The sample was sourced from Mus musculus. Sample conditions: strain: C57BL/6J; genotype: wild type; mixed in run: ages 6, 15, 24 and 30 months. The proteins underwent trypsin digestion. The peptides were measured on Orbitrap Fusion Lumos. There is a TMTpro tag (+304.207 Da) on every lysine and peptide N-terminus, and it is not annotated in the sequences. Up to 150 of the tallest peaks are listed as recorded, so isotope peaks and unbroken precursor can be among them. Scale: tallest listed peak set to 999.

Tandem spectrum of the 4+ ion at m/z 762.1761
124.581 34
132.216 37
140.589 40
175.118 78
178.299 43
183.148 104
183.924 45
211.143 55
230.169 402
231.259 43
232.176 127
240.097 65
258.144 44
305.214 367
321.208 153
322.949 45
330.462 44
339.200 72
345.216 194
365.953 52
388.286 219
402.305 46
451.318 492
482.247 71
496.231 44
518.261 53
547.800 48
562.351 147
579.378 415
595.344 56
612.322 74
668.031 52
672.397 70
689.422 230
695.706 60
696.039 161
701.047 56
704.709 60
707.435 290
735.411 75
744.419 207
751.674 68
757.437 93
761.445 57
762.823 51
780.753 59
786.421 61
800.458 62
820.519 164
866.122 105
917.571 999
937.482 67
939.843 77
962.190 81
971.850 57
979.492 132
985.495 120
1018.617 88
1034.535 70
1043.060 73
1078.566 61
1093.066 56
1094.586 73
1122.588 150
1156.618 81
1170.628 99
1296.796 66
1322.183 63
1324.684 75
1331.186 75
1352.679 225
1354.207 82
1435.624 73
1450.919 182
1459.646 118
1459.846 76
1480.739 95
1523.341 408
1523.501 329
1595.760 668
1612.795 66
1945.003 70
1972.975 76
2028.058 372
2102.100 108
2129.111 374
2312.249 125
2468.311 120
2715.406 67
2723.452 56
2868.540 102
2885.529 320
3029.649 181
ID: IRDQM(diox)AATEQDKTPLQQK
Assignment confidence: 85%
Elemental formula: C111[13C]21H224N30[15N]6O42S
Precursor error: +0.2 ppm
Intensity explained: 53%
Backbone bonds with an ion: 12 of 17
Observed mass: 3044.675 Da
Stretches of unproven order: I1-D3, Q4-A7
Explained peaks:
mz,ion
917.571,y5
1595.760,b11
451.318,y1
579.378,y2
1523.341,precursor 2+
2129.111,b13
2028.058,b12
305.214,tag ion
707.435,y3
689.422,b3
1352.679,b9
345.216,b3 2+
1450.919,y7
820.519,y4
1122.588,b7
562.351,y2-NH3
183.148,int(PL-CO)
1170.628,y15-NH3 2+
1480.739,b10
1018.617,y6
1324.684,a9
612.322,b8 2+
1094.586,a7
339.200,int(PLQ)
482.247,b5-NH3 2+
672.397,b3-NH3
800.458,b4-NH3
786.421,y15 3+
211.143,int(PL)